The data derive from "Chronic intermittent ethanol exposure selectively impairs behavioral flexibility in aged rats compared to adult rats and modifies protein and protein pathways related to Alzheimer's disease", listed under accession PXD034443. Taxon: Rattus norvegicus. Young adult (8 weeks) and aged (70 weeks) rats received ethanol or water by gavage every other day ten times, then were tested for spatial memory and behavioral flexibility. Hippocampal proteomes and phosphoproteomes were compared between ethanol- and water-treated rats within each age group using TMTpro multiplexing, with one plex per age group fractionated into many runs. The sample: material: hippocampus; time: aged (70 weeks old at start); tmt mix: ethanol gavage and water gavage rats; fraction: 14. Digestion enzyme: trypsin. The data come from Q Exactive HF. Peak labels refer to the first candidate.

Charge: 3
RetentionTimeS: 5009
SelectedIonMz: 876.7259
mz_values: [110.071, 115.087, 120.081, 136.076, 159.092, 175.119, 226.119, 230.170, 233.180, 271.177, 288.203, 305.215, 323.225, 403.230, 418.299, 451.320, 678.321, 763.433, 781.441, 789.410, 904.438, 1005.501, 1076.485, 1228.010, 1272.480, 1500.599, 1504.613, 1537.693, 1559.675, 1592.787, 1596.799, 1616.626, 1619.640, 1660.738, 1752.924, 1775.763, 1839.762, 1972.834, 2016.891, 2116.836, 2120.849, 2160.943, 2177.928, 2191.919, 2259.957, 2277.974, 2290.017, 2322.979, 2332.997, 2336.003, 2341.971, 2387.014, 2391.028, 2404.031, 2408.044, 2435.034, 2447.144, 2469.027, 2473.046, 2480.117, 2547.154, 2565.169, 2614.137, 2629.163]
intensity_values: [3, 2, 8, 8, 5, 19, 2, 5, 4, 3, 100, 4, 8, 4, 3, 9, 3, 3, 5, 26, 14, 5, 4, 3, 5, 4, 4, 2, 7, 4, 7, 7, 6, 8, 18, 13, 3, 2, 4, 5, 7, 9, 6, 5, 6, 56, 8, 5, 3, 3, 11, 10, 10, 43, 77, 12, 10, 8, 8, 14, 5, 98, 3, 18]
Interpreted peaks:
- y2, 288.203
- y7, 789.410
- y1, 175.119
- y8, 904.438
- b13-CH4SO, 1775.763
- Imm-F, 120.081
- b12-CH4SO, 1660.738
- b18-H2O, 2322.979
- Imm-W, 159.092
- y18, 2016.891
- tag ion, 305.215
- y3, 403.230
- y10, 1076.485
- y2-NH3, 271.177
- b13, 1839.762
- y14, 1537.693
Proposed peptide: [TMTpro]-M[Oxidation]C[Carbamidomethyl]INTEWGAFGDDGSLEDIR and a sodium ion in place of a proton (+21.982 Da), position not fixed by the fragments [40%]; alternatively none of these [60%]